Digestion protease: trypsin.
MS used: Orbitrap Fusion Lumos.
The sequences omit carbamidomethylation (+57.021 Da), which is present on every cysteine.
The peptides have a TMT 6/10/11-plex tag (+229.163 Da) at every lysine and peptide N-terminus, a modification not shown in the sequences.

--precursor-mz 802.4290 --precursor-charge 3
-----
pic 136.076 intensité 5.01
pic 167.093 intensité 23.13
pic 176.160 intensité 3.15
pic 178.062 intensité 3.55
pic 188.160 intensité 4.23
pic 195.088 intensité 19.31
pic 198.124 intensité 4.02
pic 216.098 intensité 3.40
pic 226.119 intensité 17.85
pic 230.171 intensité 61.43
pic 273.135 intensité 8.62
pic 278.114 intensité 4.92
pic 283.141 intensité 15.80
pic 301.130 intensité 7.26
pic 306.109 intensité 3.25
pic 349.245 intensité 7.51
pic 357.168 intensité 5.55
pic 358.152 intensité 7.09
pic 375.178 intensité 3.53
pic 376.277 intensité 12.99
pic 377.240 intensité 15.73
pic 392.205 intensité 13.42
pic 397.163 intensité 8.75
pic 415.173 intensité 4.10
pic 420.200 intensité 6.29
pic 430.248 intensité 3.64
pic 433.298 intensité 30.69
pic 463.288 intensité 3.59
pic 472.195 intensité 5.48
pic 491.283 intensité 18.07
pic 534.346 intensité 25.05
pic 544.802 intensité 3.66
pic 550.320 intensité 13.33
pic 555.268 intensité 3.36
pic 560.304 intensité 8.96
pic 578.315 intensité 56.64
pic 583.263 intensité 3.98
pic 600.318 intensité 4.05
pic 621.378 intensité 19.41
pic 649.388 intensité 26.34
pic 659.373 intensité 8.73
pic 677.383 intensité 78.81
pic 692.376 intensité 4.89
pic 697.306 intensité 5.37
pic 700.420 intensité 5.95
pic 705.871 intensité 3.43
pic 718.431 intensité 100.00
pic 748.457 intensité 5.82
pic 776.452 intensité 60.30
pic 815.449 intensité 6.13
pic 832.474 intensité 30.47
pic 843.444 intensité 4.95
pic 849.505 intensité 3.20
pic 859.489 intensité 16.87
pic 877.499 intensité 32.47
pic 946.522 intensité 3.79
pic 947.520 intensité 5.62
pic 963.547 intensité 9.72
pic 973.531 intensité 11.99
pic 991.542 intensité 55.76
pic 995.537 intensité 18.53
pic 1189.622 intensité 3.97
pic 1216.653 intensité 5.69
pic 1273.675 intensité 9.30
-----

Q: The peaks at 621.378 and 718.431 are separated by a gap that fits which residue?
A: The difference is 97.053, which corresponds to proline (P), residue mass 97.053.

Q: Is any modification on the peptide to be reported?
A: No, nothing to report.

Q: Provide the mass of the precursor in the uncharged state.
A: 2404.265 Da, obtained as 3 × (m/z − 1.00728).

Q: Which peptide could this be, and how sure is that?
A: FNSVVTNPQGHYNPSTGK [firm, 99%]

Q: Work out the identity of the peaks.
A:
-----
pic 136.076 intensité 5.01 [Imm-Y]
pic 167.093 intensité 23.13 [internal GH-CO]
pic 176.160 intensité 3.15 [none]
pic 178.062 intensité 3.55 [none]
pic 188.160 intensité 4.23 [none]
pic 195.088 intensité 19.31 [internal GH]
pic 198.124 intensité 4.02 [internal PQ-CO]
pic 216.098 intensité 3.40 [internal TN]
pic 226.119 intensité 17.85 [internal PQ]
pic 230.171 intensité 61.43 [whole tag]
pic 273.135 intensité 8.62 [internal HY-CO]
pic 278.114 intensité 4.92 [internal YN]
pic 283.141 intensité 15.80 [internal PQG]
pic 301.130 intensité 7.26 [internal HY]
pic 306.109 intensité 3.25 [none]
pic 349.245 intensité 7.51 [a1]
pic 357.168 intensité 5.55 [none]
pic 358.152 intensité 7.09 [internal GHY]
pic 375.178 intensité 3.53 [none]
pic 376.277 intensité 12.99 [y1]
pic 377.240 intensité 15.73 [b1]
pic 392.205 intensité 13.42 [none]
pic 397.163 intensité 8.75 [none]
pic 415.173 intensité 4.10 [internal HYN]
pic 420.200 intensité 6.29 [internal PQGH]
pic 430.248 intensité 3.64 [none]
pic 433.298 intensité 30.69 [y2]
pic 463.288 intensité 3.59 [a2]
pic 472.195 intensité 5.48 [internal GHYN]
pic 491.283 intensité 18.07 [b2]
pic 534.346 intensité 25.05 [y3]
pic 544.802 intensité 3.66 [none]
pic 550.320 intensité 13.33 [a3]
pic 555.268 intensité 3.36 [none]
pic 560.304 intensité 8.96 [b3-H2O]
pic 578.315 intensité 56.64 [b3]
pic 583.263 intensité 3.98 [internal PQGHY]
pic 600.318 intensité 4.05 [none]
pic 621.378 intensité 19.41 [y4]
pic 649.388 intensité 26.34 [a4]
pic 659.373 intensité 8.73 [b4-H2O]
pic 677.383 intensité 78.81 [b4]
pic 692.376 intensité 4.89 [none]
pic 697.306 intensité 5.37 [internal PQGHYN]
pic 700.420 intensité 5.95 [y5-H2O]
pic 705.871 intensité 3.43 [b11^2]
pic 718.431 intensité 100.00 [y5]
pic 748.457 intensité 5.82 [a5]
pic 776.452 intensité 60.30 [b5]
pic 815.449 intensité 6.13 [y6-NH3]
pic 832.474 intensité 30.47 [y6]
pic 843.444 intensité 4.95 [none]
pic 849.505 intensité 3.20 [a6]
pic 859.489 intensité 16.87 [b6-H2O]
pic 877.499 intensité 32.47 [b6]
pic 946.522 intensité 3.79 [none]
pic 947.520 intensité 5.62 [none]
pic 963.547 intensité 9.72 [a7]
pic 973.531 intensité 11.99 [b7-H2O]
pic 991.542 intensité 55.76 [b7]
pic 995.537 intensité 18.53 [y7]
pic 1189.622 intensité 3.97 [y9]
pic 1216.653 intensité 5.69 [b9]
pic 1273.675 intensité 9.30 [b10]
-----

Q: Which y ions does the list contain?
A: y1, y2, y3, y4, y5, y6, y7 and y9.